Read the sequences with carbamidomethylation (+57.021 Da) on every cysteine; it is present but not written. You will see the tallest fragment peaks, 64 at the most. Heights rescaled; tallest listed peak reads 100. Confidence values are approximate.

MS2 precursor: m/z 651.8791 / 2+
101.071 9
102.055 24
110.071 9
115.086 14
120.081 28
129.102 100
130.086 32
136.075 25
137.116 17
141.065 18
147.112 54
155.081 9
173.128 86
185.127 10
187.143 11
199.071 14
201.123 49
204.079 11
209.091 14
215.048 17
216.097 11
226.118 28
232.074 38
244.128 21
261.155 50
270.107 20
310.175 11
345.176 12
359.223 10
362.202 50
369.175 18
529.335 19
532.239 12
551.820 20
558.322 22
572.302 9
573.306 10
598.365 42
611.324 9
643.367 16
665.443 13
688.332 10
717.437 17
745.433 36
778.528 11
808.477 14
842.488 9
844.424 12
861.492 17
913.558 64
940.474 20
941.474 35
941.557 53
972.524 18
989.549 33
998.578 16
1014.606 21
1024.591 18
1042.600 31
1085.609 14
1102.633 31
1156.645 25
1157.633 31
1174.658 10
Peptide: SLIQRFPVTNK
Probability: 99%
Modifications: none; Chemical formula: C59H99N17O16; Theoretical neutral mass: 1301.7456 Da; Precursor mass error: -1.5 ppm; Bonds covered: 9 of 10; Protein: 3'-5' RNA helicase YTHDC2 (YTHDC2, Q9H6S0); Location: 129-139; Organism: Homo sapiens; Order taken from the database: S1-L2
Peaks accounted for:
101.071 9 Q immonium
102.055 24 unassigned
110.071 9 unassigned
115.086 14 unassigned
120.081 28 F immonium
129.102 100 y1-18
130.086 32 y1-17
136.075 25 unassigned
137.116 17 unassigned
141.065 18 unassigned
147.112 54 y1
155.081 9 unassigned
173.128 86 a2
185.127 10 unassigned
187.143 11 unassigned
199.071 14 unassigned
201.123 49 b2
204.079 11 unassigned
209.091 14 unassigned
215.048 17 unassigned
216.097 11 int(TN)
226.118 28 unassigned
232.074 38 unassigned
244.128 21 y2-17
261.155 50 y2
270.107 20 unassigned
310.175 11 unassigned
345.176 12 y3-17
359.223 10 unassigned
362.202 50 y3
369.175 18 unassigned
529.335 19 unassigned
532.239 12 unassigned
551.820 20 y9(2+)
558.322 22 y5
572.302 9 unassigned
573.306 10 unassigned
598.365 42 b5
611.324 9 unassigned
643.367 16 precursor-17(2+)
665.443 13 unassigned
688.332 10 unassigned
717.437 17 a6
745.433 36 b6
778.528 11 unassigned
808.477 14 unassigned
842.488 9 b7
844.424 12 unassigned
861.492 17 y7
913.558 64 a8
940.474 20 unassigned
941.474 35 unassigned
941.557 53 b8
972.524 18 y8-17
989.549 33 y8
998.578 16 unassigned
1014.606 21 a9
1024.591 18 b9-18
1042.600 31 b9
1085.609 14 y9-17
1102.633 31 y9
1156.645 25 b10
1157.633 31 unassigned
1174.658 10 unassigned

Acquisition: The sample was prepared from Homo sapiens. Conditions of this sample: strain: HEK293; material: cells; extract: total proteome; method: SILAC labelling; fraction: 11. Protein cleavage by trypsin. Ions fragmented via HCD.